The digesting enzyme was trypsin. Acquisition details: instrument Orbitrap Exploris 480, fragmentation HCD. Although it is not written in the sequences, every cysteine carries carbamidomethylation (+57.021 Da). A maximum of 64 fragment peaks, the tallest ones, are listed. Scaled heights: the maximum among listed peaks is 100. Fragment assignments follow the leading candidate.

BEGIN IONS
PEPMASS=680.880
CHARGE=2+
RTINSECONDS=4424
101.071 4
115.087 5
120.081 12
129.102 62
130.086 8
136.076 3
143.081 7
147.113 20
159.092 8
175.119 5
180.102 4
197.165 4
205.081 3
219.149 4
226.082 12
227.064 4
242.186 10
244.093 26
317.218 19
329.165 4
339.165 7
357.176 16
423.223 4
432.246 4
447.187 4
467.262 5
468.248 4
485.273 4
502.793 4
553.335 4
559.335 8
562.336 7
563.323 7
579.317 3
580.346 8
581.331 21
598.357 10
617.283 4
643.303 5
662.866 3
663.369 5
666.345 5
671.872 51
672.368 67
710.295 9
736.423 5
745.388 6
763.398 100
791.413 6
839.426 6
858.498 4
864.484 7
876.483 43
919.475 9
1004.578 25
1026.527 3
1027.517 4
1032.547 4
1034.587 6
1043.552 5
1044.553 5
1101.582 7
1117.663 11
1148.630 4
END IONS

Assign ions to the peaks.
mz,ion
147.113,y1
317.218,y3
432.246,y4
579.317,y5
666.345,y6
763.398,y7
876.483,y8
1004.578,y9
502.793,y9++
1117.663,y10
559.335,y10++
244.093,b2
357.176,b3
485.273,b4
598.357,b5
129.102,y1-H2O
130.086,y1-NH3
242.186,y2-H2O
745.388,y7-H2O
226.082,b2-H2O
227.064,b2-NH3
339.165,b3-H2O
467.262,b4-H2O
468.248,b4-NH3
580.346,b5-H2O
581.331,b5-NH3
1026.527,b9-H2O
1027.517,b9-NH3
101.071,a1
671.872,parent-H2O++
672.368,parent-NH3++
447.187,int(PSFD)
120.081,F immonium

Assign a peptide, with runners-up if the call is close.
QDIKLPSFDGLK - high

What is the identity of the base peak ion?
For m/z 763.398, the assignment is y7: the last 7 residues (PSFDGLK), charge 1+.

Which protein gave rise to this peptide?
Cell surface protein (BILFYP9_03248, A0A6N2WDJ3, Bacteroides intestinalis), residues 244 to 255 (other genes whose proteins hold it: 6).

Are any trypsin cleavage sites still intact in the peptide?
1, C-terminal to K4.